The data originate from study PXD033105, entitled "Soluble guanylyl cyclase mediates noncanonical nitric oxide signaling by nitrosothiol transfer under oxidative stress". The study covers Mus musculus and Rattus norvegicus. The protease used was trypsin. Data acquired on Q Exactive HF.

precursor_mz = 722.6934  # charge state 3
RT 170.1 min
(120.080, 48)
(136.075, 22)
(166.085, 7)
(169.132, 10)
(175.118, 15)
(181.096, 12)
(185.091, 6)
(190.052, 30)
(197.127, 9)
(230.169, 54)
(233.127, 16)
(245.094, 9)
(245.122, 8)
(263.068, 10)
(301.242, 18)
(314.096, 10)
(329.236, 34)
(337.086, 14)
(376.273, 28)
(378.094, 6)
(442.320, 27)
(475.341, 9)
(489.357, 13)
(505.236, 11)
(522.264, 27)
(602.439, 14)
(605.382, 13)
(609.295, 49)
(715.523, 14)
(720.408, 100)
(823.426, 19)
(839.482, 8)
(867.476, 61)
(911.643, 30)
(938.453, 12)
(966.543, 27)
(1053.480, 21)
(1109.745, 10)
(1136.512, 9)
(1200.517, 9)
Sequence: [+229.1629]-VLYDFVM[+15.9949]DDTISPYSR - good, 90%
Elemental formula: C95[13C]4H149N20[15N]O31S; Error: +1.4 ppm; Explained intensity: 72%; Cleavages seen: 12 of 15; Protein's organism: Rattus norvegicus; Measured neutral mass: 2165.058 Da; Order not shown by the fragments: T10-I11, P13-S15
Fragment ions: 120.080 immonium F; 136.075 immonium Y; 175.118 y(1); 185.091 int. SP; 230.169 tag ion; 245.122 y(2)-NH3; 263.068 int. M[+15.9949]D; 301.242 a(1); 329.236 b(1); 378.094 int. M[+15.9949]DD; 442.320 b(2); 505.236 y(4)-NH3; 522.264 y(4); 605.382 b(3); 609.295 y(5); 720.408 b(4); 823.426 y(7); 839.482 a(5); 867.476 b(5); 938.453 y(8); 966.543 b(6); 1053.480 y(9); 1136.512 y(10)-CH4SO; 1200.517 y(10)